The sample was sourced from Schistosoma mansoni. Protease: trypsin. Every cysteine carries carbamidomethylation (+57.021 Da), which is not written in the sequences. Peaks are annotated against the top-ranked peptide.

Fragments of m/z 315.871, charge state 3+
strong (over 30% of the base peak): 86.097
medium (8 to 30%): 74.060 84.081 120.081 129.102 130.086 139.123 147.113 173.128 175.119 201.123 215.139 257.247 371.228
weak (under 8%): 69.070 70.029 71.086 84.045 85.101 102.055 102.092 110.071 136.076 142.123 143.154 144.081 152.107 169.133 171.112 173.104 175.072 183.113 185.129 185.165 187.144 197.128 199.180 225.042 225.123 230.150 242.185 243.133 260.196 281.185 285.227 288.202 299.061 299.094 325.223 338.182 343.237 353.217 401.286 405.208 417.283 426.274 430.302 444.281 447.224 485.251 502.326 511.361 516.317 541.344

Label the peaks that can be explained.
147.113 → y1
74.060 → y1(2+)
260.196 → y2
502.326 → y4
230.150 → b2
343.237 → b3
444.281 → b4
129.102 → y1-H2O
130.086 → y1-NH3
242.185 → y2-H2O
371.228 → y3-H2O
325.223 → b3-H2O
426.274 → b4-H2O
84.045 → immonium E-H2O
84.081 → immonium K-NH3
86.097 → immonium L/I
102.055 → immonium E

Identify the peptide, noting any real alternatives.
TKLTLEIK
Confidence: 99%

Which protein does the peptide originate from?
Paramyosin (P06198), residues 335 to 342; the same sequence is also encoded elsewhere (other genes: 1).

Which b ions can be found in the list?
b2, b3 and b4.